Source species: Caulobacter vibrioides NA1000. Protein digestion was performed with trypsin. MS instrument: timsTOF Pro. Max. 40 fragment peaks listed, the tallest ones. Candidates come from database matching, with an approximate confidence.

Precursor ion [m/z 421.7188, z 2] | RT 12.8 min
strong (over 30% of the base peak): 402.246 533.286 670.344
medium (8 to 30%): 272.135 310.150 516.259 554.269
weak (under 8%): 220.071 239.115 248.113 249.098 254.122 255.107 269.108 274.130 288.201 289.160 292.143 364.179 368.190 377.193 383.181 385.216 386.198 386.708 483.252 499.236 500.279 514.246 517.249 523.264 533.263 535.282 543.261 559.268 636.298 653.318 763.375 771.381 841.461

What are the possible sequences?
ATHMLNR
Match probability: 99%

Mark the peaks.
[(533.286, "y(4)"), (670.344, "y(5)"), (402.246, "y(3)"), (272.135, "y(2)-17"), (310.150, "b(3)"), (516.259, "y(4)-17"), (554.269, "b(5)"), (385.216, "y(3)-17"), (292.143, "b(3)-18"), (653.318, "y(5)-17"), (771.381, "y(6)"), (377.193, "y(6)-18^2"), (269.108, "int(HM)"), (239.115, "int(TH)"), (386.198, "y(6)^2"), (289.160, "y(2)")]

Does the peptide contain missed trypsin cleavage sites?
None.

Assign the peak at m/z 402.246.
m/z 402.246 represents y(3), namely the last 3 residues (LNR), charge 1+.

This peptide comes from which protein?
AcrR-family transcriptional regulator (CCNA_03453, A0A0H3CD48), residues 193 to 199.